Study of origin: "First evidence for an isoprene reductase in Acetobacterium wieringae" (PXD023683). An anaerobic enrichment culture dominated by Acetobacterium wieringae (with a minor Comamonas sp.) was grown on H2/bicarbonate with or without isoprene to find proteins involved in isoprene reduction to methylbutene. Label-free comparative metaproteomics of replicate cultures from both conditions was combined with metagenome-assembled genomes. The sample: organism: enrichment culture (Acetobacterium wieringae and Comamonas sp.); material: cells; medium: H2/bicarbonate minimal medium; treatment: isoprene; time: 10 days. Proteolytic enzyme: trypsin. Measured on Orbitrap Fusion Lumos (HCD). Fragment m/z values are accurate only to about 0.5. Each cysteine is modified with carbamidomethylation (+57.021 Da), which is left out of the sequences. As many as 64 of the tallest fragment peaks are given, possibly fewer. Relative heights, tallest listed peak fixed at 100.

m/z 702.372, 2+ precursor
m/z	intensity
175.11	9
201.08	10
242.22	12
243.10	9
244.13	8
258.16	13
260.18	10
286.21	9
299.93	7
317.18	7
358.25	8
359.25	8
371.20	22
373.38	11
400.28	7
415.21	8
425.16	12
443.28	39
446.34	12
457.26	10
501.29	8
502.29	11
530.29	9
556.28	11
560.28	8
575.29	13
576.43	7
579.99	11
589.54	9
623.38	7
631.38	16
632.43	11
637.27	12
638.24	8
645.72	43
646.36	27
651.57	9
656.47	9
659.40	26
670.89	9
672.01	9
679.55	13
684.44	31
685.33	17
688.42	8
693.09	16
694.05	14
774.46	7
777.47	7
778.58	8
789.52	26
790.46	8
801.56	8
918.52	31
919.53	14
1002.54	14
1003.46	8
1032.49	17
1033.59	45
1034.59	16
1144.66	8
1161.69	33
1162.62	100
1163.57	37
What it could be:
#1 IKEN[Deamidated]ETLESALR (prob. 95%)
Chemical formula: C59H102N16O23
Matched intensity: 42%
Bonds covered: 9 of 11
Neutral mass: 1402.729 Da
Residues the ladder does not order: T6-L7, A10-L11
Assignments:
175.11	9	y1
201.08	10	?
242.22	12	b2
243.10	9	?
244.13	8	?
258.16	13	?
260.18	10	?
286.21	9	?
299.93	7	?
317.18	7	?
358.25	8	?
359.25	8	y3
371.20	22	b3
373.38	11	?
400.28	7	?
415.21	8	b7 2+
425.16	12	?
443.28	39	?
446.34	12	y4
457.26	10	?
501.29	8	?
502.29	11	?
530.29	9	?
556.28	11	?
560.28	8	?
575.29	13	y5
576.43	7	?
579.99	11	?
589.54	9	?
623.38	7	?
631.38	16	?
632.43	11	?
637.27	12	?
638.24	8	?
645.72	43	y11 2+
646.36	27	?
651.57	9	?
656.47	9	?
659.40	26	?
670.89	9	?
672.01	9	?
679.55	13	?
684.44	31	?
685.33	17	?
688.42	8	?
693.09	16	?
694.05	14	?
774.46	7	?
777.47	7	?
778.58	8	?
789.52	26	y7
790.46	8	y7 isotope
801.56	8	a7
918.52	31	y8
919.53	14	y8 isotope
1002.54	14	?
1003.46	8	?
1032.49	17	?
1033.59	45	y9
1034.59	16	y9 isotope
1144.66	8	y10-H2O
1161.69	33	?
1162.62	100	y10
1163.57	37	y10 isotope